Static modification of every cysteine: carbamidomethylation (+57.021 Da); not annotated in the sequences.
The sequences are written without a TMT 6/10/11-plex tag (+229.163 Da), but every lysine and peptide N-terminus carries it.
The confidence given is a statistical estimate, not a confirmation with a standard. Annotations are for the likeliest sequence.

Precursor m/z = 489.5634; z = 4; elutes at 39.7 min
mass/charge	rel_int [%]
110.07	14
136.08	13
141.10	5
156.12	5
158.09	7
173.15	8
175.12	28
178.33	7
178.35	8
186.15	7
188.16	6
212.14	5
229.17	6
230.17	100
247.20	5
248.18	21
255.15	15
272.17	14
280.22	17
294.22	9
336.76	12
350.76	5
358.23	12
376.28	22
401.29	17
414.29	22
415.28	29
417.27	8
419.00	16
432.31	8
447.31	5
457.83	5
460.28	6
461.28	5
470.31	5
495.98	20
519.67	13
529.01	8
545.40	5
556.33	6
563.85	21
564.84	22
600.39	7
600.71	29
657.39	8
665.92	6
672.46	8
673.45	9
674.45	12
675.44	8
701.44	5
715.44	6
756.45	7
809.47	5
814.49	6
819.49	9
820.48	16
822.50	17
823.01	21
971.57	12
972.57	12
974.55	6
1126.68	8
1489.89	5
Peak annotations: 175.12 [y(1) +R], 272.17 [y(2) +P], 470.31 [y(4) +VV], 414.29 [y(5)(2+) +K], 1126.68 [y(8) +PSD], 563.85 [y(8)(2+)], 294.22 [b(1)(2+) +K], 350.76 [b(2)(2+) +L], 415.28 [b(3)(2+) +E], 564.84 [b(6)(2+) +PSD], 495.98 [b(7)(3+) +K], 529.01 [b(8)(3+) +V], 158.09 [y(1)-NH3], 255.15 [y(2)-NH3], 556.33 [b(6)-NH3(2+)], 756.45 [int(PSDKV)], 230.17 [intact tag]
Sequence: KLEPSDKVVPR
Reliability: almost certain
Also possible: nothing close
Elemental formula: C80[13C]12H158N19[15N]3O23
Error: +3.1 ppm
Matched intensity: 41%
Bonds covered: 8 of 10
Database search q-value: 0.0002
Protein: Titin (TTN, Q8WZ42)
Protein positions: 13161-13171
Taxon: Homo sapiens
Observed mass: 1954.224 Da
Order taken from the database: P4-D6

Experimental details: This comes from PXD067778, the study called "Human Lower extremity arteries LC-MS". The material is from Homo sapiens. The study screens proteins in lower extremity arteries from patients with type 2 diabetes and from non-diabetic controls to find therapeutic targets for diabetic vascular complications. Three diabetic and three control artery samples, obtained at amputation, were labelled with a 6-plex TMT and measured together in repeated injections. Conditions of this sample: material: lower extremity artery. The digest was prepared with trypsin. The mass spectrometer used was TripleTOF 5600, with HCD as the fragmentation method.